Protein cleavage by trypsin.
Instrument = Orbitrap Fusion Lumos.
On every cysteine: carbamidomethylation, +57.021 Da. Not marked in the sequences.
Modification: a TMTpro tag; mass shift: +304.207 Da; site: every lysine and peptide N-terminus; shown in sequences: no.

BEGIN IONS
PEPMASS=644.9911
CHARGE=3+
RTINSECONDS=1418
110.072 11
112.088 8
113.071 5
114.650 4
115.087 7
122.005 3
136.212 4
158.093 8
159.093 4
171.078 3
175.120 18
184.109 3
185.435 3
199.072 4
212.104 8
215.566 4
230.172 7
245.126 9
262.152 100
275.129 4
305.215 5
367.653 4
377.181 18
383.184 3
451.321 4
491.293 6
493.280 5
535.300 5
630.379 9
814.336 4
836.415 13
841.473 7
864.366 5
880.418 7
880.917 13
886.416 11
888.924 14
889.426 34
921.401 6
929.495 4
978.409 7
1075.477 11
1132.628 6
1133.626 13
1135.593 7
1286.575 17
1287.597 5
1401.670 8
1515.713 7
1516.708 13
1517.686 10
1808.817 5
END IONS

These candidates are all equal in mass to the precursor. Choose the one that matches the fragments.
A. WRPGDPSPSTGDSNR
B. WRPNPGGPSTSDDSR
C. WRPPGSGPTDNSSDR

B. The b and y ions that match come to 3 for A, 11 for B and 5 for C.

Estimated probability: 99%
Ions assigned: 112.088: imm(R-NH3), 158.093: y(1)-NH3, 159.093: imm(W), 175.120: y(1), 184.109: PN-CO internal, 212.104: PN internal, 245.126: y(2)-NH3, 262.152: y(2), 305.215: whole tag, 377.181: y(3), 491.293: b(1), 535.300: b(7)(2+), 630.379: b(2)-NH3, 836.415: b(13)(2+), 841.473: b(4)-NH3, 864.366: y(8), 921.401: y(9), 978.409: y(10), 1075.477: y(11), 1286.575: y(13)